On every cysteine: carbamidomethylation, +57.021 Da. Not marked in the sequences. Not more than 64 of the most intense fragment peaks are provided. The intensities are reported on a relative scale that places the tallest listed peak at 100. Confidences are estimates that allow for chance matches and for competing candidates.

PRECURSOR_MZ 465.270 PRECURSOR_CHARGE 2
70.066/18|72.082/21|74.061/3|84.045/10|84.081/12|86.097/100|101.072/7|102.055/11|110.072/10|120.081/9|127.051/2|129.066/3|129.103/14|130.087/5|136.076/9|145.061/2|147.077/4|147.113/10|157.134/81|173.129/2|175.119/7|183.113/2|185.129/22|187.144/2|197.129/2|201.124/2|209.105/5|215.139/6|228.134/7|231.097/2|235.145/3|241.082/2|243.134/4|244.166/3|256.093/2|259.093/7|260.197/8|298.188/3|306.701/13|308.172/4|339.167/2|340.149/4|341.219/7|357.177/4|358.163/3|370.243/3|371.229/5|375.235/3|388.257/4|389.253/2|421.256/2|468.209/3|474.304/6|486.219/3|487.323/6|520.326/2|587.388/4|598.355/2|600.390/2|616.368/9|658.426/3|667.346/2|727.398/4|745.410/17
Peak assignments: y_1 +K 147.11, y_2 +L 260.20, y_3 +Q 388.26, y_4 +V 487.32, y_4²⁺ 244.17, y_5 +E 616.37, y_6 +E 745.41, b_2 +AL 185.13, y_1-H2O 129.10, y_1-NH3 130.09, y_3-H2O 370.24, y_3-NH3 371.23, y_5-H2O 598.36, y_6-H2O 727.40, a_2 157.13, internal LE-CO 215.14, internal VQ 228.13, internal EE-CO 231.10, internal EE-H2O 241.08, internal LE 243.13, internal EE 259.09, internal EVQ-H2O 339.17, internal EEV-H2O 340.15, internal VQL 341.22, internal EVQ 357.18, internal EEV 358.16, internal EEVQ 486.22, V immonium 72.08, E-H2O immonium 84.05, K-NH3 immonium 84.08, L/I immonium 86.10, Q immonium 101.07, E immonium 102.06
Ranked matches:
- ALEEVQLK (0.99)
PTMs: none
Chemical formula: C41H72N10O14
Monoisotopic mass: 928.5229 Da
Matched intensity: 75%
Organism: Mus musculus
Neutral mass: 928.525 Da
Stretches of unproven order: A1-L2

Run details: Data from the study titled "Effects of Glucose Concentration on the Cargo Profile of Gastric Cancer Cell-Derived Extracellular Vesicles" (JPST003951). The sample was prepared from Mus musculus. The sample: strain: GAN-KP gastric cancer cells; material: extracellular vesicles from conditioned medium. Digestion: trypsin. Tandem mass spectra were obtained on Q Exactive.